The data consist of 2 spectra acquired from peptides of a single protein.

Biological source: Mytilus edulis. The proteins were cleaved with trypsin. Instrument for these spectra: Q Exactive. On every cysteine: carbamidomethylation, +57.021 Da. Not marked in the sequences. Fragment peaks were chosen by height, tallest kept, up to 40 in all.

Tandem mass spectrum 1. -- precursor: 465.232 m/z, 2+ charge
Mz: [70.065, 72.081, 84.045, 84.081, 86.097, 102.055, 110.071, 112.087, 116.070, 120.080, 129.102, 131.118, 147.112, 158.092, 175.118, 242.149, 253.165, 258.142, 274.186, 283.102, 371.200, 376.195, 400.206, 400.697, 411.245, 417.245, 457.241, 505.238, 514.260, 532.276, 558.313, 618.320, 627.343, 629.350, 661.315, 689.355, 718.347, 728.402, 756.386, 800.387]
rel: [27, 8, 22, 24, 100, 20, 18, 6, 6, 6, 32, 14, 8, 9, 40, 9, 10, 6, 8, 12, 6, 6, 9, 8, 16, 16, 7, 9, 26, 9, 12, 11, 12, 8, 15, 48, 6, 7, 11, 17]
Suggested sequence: EGNAFHVR [high]
Annotation: 72.081: imm. V, 84.045: imm. E-H2O, 102.055: a1, 110.071: imm. H, 112.087: imm. R-NH3, 120.080: imm. F, 158.092: y1-NH3, 175.118: y1, 274.186: y2, 283.102: b3-H2O, 411.245: y3, 558.313: y4, 629.350: y5
Another precursor seems to contribute: LREDLER, 2+, precursor 465.75. Ions: 417.245: y3, 514.260: b4, 627.343: b5, 661.315: y5, 756.386: b6

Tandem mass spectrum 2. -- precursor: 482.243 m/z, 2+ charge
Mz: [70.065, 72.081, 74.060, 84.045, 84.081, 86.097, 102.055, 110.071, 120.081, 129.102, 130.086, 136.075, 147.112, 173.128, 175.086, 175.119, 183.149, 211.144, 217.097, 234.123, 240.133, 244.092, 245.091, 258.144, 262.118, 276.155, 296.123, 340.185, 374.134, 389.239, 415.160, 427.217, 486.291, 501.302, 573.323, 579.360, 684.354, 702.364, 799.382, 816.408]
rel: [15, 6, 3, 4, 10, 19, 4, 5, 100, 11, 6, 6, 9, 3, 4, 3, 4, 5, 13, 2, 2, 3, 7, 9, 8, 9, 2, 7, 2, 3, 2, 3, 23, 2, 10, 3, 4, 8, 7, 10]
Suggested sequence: FNESPLEK [high]
Annotation: 70.065: imm. P, 84.045: imm. E-H2O, 84.081: imm. K-NH3, 86.097: imm. L/I, 102.055: imm. E, 120.081: imm. F, 129.102: y1-H2O, 130.086: y1-NH3, 147.112: y1, 183.149: int. PL-CO, 211.144: int. PL, 234.123: a2, 244.092: int. NE, 245.091: b2-NH3, 258.144: y2-H2O, 262.118: b2, 276.155: y2, 340.185: int. PLE, 374.134: b3-NH3, 389.239: y3, 427.217: int. ESPL, 486.291: y4, 573.323: y5, 684.354: y6-H2O, 702.364: y6, 799.382: y7-NH3, 816.408: y7

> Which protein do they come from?
ILK (MEDL_63016, A0A8S3V1Y2).

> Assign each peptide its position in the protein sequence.
EGNAFHVR (10-17), FNESPLEK (132-139).

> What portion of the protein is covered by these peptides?
The peptides include 16 of the 417 residues of the protein (4%).